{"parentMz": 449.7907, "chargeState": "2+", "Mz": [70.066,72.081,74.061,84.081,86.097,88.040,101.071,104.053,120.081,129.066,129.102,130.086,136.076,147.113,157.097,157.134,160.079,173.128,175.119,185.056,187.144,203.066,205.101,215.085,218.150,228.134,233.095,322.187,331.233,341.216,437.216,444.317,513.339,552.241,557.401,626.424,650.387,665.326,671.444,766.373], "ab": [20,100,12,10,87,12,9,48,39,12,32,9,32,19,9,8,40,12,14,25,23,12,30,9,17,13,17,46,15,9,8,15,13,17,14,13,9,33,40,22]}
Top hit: AGVNLLLAK
Match confidence: 99%
Calculated mass: 897.5648 Da; Precursor mass error: +2.3 ppm; Matched intensity: 43%; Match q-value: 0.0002
Peak assignments: 72.081 [immonium V], 86.097 [immonium L/I], 671.444 [y_6], 129.102 [y_1-18], 147.113 [y_1], 218.150 [y_2], 444.317 [y_4], 331.233 [y_3], 557.401 [y_5], 228.134 [b_3], 129.066 [b_2], 84.081 [immonium K-17], 130.086 [y_1-17], 341.216 [int. NLL], 101.071 [a_2]

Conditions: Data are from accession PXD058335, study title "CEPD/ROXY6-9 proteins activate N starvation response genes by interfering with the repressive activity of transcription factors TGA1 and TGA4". The origin of the sample is Arabidopsis thaliana. Recorded for this sample: strain: Col-0; material: root; treatment: biotin 150 µM, 1 h; extract: streptavidin pull-down of biotinylated proteins. Proteins were subjected to digestion with trypsin. Which instrument? Q Exactive HF. Fragments with a clear isotope pattern were recalculated as singly charged ions.